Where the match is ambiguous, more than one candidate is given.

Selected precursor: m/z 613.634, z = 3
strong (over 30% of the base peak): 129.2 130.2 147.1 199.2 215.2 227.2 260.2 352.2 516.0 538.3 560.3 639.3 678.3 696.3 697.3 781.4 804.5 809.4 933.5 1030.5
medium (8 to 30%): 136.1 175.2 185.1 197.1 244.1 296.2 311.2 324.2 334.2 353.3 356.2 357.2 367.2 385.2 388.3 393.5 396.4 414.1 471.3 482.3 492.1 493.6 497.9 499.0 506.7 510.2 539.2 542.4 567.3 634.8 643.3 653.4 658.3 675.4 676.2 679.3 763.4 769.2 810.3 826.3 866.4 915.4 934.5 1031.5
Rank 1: (ac)-ATHWTGLPEEDGDKLK (prob. 0.99)
Molecular formula: C81H123N21O28
Explained intensity: 61%
Species: Mus musculus
Precursor neutral mass: 1837.880 Da
Residues the ladder does not order: A1-T2, G12-D13
Fragment annotation: 147.1 [y1+], 260.2 [y2+], 388.3 [y3+], 560.3 [y5+], 675.4 [y6+], 804.5 [y7+], 933.5 [y8+], 1030.5 [y9+], 516.0 [y9++], 215.2 [b2+], 352.2 [b3+], 538.3 [b4+], 639.3 [b5+], 696.3 [b6+], 809.4 [b7+], 129.2 [y1-H2O+], 658.3 [y6-NH3+], 915.4 [y8-H2O+], 197.1 [b2-H2O+], 334.2 [b3-H2O+], 678.3 [b6-H2O+], 324.2 [a3+], 542.4 [y5-H2O+ or y14+++], 781.4 [b14-H2O++ or a7+], 353.3 [b3+ 13C], 679.3 [b6-H2O+ 13C], 697.3 [b6+ 13C], 934.5 [y8+ 13C], 1031.5 [y9+ 13C]

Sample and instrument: The sample is from Mus musculus. Recorded for this sample: material: spinal cord lysate; extract: SDS-PAGE gel slice, in-gel trypsin digest. The peptides were measured on Orbitrap Fusion Lumos. Fragment tolerance: 0.5 m/z.